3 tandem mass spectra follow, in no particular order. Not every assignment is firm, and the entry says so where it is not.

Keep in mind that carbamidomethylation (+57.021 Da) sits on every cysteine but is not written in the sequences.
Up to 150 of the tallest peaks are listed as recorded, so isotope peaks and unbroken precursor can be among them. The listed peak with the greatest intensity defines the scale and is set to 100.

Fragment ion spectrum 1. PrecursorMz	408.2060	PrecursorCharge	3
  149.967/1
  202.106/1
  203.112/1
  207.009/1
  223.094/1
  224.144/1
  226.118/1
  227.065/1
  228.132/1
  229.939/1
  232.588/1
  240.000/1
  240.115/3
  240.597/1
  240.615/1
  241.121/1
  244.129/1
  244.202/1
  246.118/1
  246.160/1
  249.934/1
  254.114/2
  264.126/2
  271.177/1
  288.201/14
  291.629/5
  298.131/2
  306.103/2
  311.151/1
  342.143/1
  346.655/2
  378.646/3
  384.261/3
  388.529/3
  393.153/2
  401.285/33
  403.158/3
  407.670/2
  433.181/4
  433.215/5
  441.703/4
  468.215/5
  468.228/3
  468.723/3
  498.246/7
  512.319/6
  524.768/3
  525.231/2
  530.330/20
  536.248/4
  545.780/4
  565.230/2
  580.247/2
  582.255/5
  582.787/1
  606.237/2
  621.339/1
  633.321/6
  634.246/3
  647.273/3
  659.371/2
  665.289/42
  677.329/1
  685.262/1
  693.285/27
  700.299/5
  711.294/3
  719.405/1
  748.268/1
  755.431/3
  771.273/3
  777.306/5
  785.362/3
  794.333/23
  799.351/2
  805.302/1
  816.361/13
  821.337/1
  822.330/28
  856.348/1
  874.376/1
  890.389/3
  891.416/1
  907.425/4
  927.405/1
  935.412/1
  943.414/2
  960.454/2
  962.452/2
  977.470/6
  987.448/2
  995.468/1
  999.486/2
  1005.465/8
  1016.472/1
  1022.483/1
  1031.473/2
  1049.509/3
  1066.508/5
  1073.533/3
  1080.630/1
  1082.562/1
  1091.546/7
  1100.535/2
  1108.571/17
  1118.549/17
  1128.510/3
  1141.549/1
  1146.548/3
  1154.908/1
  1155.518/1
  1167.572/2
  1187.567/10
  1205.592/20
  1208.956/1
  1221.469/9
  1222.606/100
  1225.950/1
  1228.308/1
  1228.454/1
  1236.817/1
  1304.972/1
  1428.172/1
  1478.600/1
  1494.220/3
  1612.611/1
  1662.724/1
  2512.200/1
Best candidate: NLLQGEELLR + a calcium ion in place of two protons (+37.947 Da) (site open) (prob. 0.90)
Assigned peaks:
ion	m/z
y2	288.201
y3	401.285
y4	530.330
y7^2	441.703
y8	995.468
y8^2	498.246
y9	1108.571
b2	228.132
b6	693.285
b7	822.330
b8	935.412
y2-NH3	271.177
y3-NH3	384.261
y4-H2O	512.319
y8-H2O	977.470
y9-NH3	1091.546
y9-H2O^2	545.780
b7-NH3	805.302
b9-NH3	1031.473
a6	665.289
a7	794.333
a8	907.425
p	1222.606

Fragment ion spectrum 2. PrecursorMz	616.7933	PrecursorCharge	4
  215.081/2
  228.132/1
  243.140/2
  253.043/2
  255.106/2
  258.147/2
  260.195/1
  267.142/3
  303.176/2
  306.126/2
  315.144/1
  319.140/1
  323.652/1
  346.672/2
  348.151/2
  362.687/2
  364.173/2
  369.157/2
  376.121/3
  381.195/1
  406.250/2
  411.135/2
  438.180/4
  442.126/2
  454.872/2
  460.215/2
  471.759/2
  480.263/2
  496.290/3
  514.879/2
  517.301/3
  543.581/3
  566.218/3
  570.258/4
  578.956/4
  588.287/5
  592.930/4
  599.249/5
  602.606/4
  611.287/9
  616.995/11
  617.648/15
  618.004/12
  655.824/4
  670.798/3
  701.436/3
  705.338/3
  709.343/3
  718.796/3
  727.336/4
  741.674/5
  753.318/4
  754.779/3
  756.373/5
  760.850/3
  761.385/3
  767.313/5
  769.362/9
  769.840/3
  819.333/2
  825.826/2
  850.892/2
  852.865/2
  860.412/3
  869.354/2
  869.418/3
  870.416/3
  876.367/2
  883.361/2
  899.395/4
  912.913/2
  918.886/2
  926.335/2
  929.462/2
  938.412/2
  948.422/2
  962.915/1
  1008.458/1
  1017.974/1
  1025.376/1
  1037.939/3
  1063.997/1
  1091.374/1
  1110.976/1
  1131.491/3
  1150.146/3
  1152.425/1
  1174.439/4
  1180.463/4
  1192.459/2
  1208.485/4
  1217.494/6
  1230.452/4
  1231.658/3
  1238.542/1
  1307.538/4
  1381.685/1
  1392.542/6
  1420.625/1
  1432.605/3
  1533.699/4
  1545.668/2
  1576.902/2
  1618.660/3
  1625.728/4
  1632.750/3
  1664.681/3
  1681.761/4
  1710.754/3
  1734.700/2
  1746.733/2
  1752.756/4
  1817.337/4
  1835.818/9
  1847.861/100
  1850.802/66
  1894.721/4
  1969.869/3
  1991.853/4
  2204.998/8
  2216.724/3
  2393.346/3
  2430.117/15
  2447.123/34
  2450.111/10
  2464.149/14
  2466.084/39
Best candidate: no confident match

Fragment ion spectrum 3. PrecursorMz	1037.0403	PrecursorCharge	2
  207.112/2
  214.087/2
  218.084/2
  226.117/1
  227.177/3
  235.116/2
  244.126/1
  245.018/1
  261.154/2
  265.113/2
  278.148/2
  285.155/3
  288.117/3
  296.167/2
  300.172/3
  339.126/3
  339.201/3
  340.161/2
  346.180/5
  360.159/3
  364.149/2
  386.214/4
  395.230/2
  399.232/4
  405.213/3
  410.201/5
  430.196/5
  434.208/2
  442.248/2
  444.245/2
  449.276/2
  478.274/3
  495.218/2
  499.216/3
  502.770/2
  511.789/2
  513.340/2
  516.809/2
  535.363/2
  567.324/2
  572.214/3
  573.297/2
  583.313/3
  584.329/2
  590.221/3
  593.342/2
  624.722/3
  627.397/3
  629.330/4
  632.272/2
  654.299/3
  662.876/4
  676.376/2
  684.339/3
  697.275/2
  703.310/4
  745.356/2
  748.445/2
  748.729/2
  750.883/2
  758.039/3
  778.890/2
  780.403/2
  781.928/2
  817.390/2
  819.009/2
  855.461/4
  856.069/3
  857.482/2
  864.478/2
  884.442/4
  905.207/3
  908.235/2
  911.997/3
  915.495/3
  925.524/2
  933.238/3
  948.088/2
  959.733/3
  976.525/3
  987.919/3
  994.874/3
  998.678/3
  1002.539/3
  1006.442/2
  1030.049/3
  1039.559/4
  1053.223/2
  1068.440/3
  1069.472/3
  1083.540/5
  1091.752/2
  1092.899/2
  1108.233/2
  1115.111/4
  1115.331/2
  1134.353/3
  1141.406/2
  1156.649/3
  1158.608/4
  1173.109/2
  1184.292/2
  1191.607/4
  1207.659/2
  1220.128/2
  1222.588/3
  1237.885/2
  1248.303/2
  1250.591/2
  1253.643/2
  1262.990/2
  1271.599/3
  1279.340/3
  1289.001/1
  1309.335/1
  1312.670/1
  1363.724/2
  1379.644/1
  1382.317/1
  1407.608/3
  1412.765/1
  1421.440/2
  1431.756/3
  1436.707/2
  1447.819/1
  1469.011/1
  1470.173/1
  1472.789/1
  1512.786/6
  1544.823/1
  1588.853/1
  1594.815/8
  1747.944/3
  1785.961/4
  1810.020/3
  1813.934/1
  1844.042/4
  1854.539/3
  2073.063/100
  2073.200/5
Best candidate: ASEAACLIVSVDETIKNPR (prob. 0.60)
Assigned peaks:
ion	m/z
y3	386.214
y5	627.397
y7	857.482
y10	1158.608
y16	1785.961
b3	288.117
b5	430.196
b6	590.221
b7	703.310
b6-H2O	572.214
b11-H2O	1083.540
p	2073.063

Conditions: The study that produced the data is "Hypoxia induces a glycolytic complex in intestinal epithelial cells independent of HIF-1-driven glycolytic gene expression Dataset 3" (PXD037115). The biological source of the sample is Homo sapiens. enzyme=trypsin. Source instrument: Q Exactive. Processing: isotope clusters collapsed and converted to charge 1; other peaks left as measured.